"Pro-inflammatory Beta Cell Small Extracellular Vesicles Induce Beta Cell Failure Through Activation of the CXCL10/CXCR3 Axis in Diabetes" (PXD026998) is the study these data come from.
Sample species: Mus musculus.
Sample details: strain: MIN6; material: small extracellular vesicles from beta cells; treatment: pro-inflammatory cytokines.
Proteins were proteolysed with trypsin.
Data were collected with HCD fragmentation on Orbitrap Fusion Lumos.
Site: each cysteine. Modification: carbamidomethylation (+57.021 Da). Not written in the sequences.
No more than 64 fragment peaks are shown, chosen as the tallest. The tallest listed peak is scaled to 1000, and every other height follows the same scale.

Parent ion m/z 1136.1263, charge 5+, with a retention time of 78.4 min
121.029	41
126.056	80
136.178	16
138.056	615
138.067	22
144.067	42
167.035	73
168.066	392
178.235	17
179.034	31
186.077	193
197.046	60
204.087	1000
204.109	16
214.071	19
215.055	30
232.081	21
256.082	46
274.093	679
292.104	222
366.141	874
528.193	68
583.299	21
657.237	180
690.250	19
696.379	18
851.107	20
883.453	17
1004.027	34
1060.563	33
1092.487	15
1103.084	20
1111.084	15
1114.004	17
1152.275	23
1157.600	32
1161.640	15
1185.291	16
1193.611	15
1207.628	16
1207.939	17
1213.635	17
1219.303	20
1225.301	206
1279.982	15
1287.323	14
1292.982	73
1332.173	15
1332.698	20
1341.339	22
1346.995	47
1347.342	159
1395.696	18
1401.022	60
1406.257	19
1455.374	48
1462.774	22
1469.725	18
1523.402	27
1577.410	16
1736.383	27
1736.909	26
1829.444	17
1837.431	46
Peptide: GFQHLLHTLNQPNHQLQLTTGNGLFIN(+2204.77)ESAK picked at isotope +1 (confidence 0.90)
Mods: an N-glycan of composition HexNAc4Hex5NeuAc2 on N27
Elemental formula: C238H376N52O107
Share of listed intensity explained: 81%
Cleavages seen: 7 of 30
Order not fixed by the main ion series: G1-L5, H7-Q15, L16-Q17, T20-L24, F25-K31
Ion assignments: oxonium HexNAc = 204.09; oxonium HexHexNAc = 366.14; oxonium NeuAc-H2O = 274.09; oxonium HexNAc fragment = 138.06; oxonium HexNAc-2H2O = 168.07; oxonium NeuAc = 292.10; Y1(3+) = 1225.30; oxonium HexNAc-H2O = 186.08; oxonium HexHexNAcNeuAc = 657.24; Y2(3+) = 1292.98; oxonium Hex2HexNAc = 528.19; Y4(3+) = 1401.02; Y3(3+) = 1347.00; Y1(2+) = 1837.43; oxonium HexNAc fragment = 144.07; b17(2+) = 1004.03; b18(2+) = 1060.56; Y0(3+) = 1157.60; b5 = 583.30; b6 = 696.38; b15(2+) = 883.45; b24(2+) = 1332.17; b19(2+) = 1111.08